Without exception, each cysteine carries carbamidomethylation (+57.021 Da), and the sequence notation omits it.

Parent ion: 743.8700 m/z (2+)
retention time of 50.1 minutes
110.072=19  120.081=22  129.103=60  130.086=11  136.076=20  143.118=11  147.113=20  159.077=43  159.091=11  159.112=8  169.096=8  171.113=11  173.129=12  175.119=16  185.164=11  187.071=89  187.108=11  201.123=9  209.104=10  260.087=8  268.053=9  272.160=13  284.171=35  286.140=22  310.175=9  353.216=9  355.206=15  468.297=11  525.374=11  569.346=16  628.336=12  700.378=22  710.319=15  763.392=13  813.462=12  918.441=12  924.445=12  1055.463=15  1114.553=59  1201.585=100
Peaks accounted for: 110.072 (imm H); 129.103 (y1-H2O); 130.086 (y1-NH3); 143.118 (internal AV-CO); 147.113 (y1); 159.077 (a2); 159.112 (internal VS-CO); 169.096 (internal VS-H2O); 171.113 (internal AV); 187.071 (b2); 187.108 (internal VS); 209.104 (internal AH); 260.087 (internal SGD); 284.171 (y2); 286.140 (b3); 355.206 (y3); 468.297 (y4); 569.346 (y5); 700.378 (y6); 813.462 (y7); 1114.553 (y10); 1201.585 (y11)
Sequences that fit:
1. DAVSGDELMTLAHK 90%
Molecular formula: C62H103N17O23S | Monoisotopic mass: 1485.7133 Da | Intensity explained: 72% | Bond coverage: 10 of 13 | Source protein: Serine-threonine kinase receptor-associated protein (STRAP, Q9Y3F4) | Location: 87-100 | Precursor neutral mass: 1485.725 Da

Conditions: Species: Homo sapiens. Peptide fragmentation: HCD.